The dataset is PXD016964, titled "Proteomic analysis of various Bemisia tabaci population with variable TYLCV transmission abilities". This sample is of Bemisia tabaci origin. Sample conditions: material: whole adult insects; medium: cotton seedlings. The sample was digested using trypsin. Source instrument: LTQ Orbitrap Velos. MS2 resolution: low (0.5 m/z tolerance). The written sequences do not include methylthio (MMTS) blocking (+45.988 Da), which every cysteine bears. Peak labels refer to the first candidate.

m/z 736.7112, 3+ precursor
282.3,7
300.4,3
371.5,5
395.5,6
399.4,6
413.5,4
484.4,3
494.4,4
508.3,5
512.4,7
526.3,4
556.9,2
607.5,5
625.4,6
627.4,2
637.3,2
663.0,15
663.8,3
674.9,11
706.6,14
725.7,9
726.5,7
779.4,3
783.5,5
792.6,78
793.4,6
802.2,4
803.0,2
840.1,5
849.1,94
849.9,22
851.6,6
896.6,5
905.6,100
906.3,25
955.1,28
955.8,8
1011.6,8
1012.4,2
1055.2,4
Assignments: 905.6: y17^2, 849.1: y16^2, 792.6: y15^2, 955.1: y18^2, 906.3: b18^2, 663.0: y12^2, 706.6: y13^2 or b14-18^2, 674.9: y19^3, 1011.6: y19^2, 282.3: b3-18, 512.4: b5, 399.4: b4, 625.4: b6, 607.5: b6-18, 1055.2: y20^2, 494.4: b5-18, 779.4: y7, 300.4: b3, 556.9: y10^2
Proposed sequence: VSLVLLDGSPDYVASHTGSYK
Confidence in the match: high
Not ruled out: n/a
Mods: none; Error: +0.3 ppm; Share of listed intensity explained: 78%; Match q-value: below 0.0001; Measured neutral mass: 2207.112 Da; Residues the ladder does not order: D7-S9, P10-D11, Y12-A14, S15-G18, S19-K21